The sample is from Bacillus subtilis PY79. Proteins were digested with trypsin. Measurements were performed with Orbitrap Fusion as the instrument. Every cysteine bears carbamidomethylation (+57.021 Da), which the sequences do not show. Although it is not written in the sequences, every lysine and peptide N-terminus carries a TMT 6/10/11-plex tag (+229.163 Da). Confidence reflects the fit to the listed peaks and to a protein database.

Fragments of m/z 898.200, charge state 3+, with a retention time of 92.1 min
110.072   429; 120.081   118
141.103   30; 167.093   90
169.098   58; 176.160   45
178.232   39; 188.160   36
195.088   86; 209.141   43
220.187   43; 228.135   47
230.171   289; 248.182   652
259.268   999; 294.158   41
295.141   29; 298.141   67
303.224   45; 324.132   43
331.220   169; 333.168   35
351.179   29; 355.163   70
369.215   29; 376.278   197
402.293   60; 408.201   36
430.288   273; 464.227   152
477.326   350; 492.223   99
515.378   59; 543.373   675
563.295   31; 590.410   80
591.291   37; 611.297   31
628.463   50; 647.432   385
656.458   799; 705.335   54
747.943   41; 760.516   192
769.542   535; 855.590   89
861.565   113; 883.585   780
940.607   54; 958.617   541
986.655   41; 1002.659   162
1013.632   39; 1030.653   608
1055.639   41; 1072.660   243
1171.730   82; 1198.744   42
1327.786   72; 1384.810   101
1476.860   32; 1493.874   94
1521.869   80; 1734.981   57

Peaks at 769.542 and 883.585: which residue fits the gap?
The distance between the peaks is 114.043, which fits the residue mass of asparagine (N), 114.043.

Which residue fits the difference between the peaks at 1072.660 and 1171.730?
A gap of 99.070 fits valine (V), residue mass 99.068.

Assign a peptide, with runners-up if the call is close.
TVLILNFPAEGHVNPTLGITK
Chance of being right: 99%

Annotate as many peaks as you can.
656.458 → b4
883.585 → b6
543.373 → b3
1030.653 → b7
958.617 → y7
769.542 → b5
110.072 → Imm-H
647.432 → y4
477.326 → y2
230.171 → intact tag
430.288 → b2
1072.660 → y8
376.278 → y1
760.516 → y5
331.220 → b1
1002.659 → a7
120.081 → Imm-F
861.565 → y6
1384.810 → b11
492.223 → int PAEGH
1493.874 → a12
167.093 → int GH-CO
855.590 → a6
195.088 → int GH
1171.730 → y9
590.410 → y3
1521.869 → b12
1327.786 → b10
355.163 → int PAEG
298.141 → int PAE
402.293 → a2
515.378 → a3
169.098 → int PA
1734.981 → b14
940.607 → y7-H2O
628.463 → a4
228.135 → int LN
303.224 → a1
324.132 → int EGH
1198.744 → b9
1055.639 → y8-NH3
294.158 → int GHV
1013.632 → b7-NH3
591.291 → int PAEGHV
408.201 → int GHVN
141.103 → int PA-CO
369.215 → int PTLG
351.179 → int HVN

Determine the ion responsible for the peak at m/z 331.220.
m/z 331.220, ion b1, the first residue (T), charge 1+.

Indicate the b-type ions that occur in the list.
b1, b2, b3, b4, b5, b6, b7, b9, b10, b11, b12 and b14.

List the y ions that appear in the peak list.
y1, y2, y3, y4, y5, y6, y7, y8 and y9.